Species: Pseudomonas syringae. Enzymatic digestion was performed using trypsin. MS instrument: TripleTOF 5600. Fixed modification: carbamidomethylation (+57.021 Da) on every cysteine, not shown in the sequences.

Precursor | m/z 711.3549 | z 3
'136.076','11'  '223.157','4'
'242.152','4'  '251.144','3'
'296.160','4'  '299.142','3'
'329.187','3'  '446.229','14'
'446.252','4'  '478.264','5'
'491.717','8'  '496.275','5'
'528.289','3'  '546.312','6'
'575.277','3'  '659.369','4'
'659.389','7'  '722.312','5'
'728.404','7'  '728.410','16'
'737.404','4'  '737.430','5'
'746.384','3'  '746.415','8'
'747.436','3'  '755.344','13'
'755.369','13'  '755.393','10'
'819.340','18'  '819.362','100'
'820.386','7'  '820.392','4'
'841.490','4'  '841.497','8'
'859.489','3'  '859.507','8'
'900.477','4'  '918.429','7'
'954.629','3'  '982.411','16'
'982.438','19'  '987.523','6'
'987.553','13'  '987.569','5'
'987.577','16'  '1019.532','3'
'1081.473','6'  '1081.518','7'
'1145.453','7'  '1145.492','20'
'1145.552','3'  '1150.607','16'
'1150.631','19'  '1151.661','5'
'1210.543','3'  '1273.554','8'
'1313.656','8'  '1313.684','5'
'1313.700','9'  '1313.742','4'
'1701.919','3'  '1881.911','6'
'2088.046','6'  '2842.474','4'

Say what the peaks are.
* 136.076 = Y immonium
* 223.157 = a2
* 242.152 = int LQ
* 296.160 = int PPT
* 446.229 = y4
* 491.717 = y8++
* 496.275 = int PPTLS
* 528.289 = b5-H2O
* 546.312 = b5
* 575.277 = y5
* 659.389 = b6
* 722.312 = y6
* 728.410 = b7-H2O
* 746.415 = b7
* 755.369 = y7-CH4SO
* 819.362 = y7
* 841.490 = b8-H2O
* 859.507 = b8
* 918.429 = y8-CH4SO
* 982.438 = y8
* 987.569 = b9
* 1145.492 = y9
* 1150.631 = b10
* 1273.554 = y10
* 1313.684 = b11
* 1881.911 = y16

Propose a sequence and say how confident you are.
HLPPTLSLQYYPM(ox)EPSSR (0.99)

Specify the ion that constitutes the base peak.
What appears at m/z 819.362 is y7, namely the last 7 residues (PMEPSSR), charge 1+.

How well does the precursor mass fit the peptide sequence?
The calculated m/z is 711.3542, so the error is +1.0 ppm.